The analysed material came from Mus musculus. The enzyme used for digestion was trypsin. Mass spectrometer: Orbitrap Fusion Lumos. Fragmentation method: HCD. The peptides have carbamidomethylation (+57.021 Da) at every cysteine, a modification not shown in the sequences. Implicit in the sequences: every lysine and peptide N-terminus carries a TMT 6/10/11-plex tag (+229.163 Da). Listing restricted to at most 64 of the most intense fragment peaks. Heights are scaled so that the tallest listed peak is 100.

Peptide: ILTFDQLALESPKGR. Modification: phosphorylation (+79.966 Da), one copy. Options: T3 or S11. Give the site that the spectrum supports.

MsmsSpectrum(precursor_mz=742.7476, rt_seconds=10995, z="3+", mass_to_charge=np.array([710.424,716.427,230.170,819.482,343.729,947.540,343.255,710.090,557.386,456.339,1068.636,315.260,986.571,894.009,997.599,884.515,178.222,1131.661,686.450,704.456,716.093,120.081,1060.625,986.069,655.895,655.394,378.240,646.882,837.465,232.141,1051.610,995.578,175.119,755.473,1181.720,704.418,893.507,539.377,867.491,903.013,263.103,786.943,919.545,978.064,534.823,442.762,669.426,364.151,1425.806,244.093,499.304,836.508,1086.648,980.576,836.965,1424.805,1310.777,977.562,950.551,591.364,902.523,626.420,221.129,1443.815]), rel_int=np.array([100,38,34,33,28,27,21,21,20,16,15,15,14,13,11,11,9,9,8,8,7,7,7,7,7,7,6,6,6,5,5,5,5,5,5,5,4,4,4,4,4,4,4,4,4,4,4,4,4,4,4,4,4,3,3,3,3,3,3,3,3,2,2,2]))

Site assignment: S11 (ILTFDQLALES(+79.97)PKGR). b3 at 557.386, b5 at 819.482 and b6 at 947.540 can be matched with the modification on S11, but not with it on T3.

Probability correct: 0.99
Matched peaks:
mz,ion
120.081,imm(F)
175.119,y1
230.170,intact tag
232.141,y2
244.093,int(DQ)
263.103,int(FD)
315.260,a1
343.255,b1
343.729,y4++
364.151,int(TFD)
378.240,y5-H3PO4++
442.762,y6-H3PO4++
456.339,b2
499.304,y7-H3PO4++
534.823,y8-H3PO4++
539.377,b3-H2O
557.386,b3
591.364,y9-H3PO4++
655.394,y10-H3PO4++
655.895,y10-H3PO4++ 13C
669.426,y4-NH3
686.450,y4
704.456,b4
710.090,p-H3PO4+++
755.473,y5-H3PO4
819.482,b5
836.965,y13-H3PO4++
837.465,y13-H3PO4++ 13C
884.515,y6-H3PO4
893.507,y14-H3PO4++
919.545,a6
947.540,b6
997.599,y7-H3PO4
1060.625,b7
1068.636,y8-H3PO4
1131.661,b8
1181.720,y9-H3PO4
1424.805,y11-H3PO4
1425.806,y11-H3PO4 13C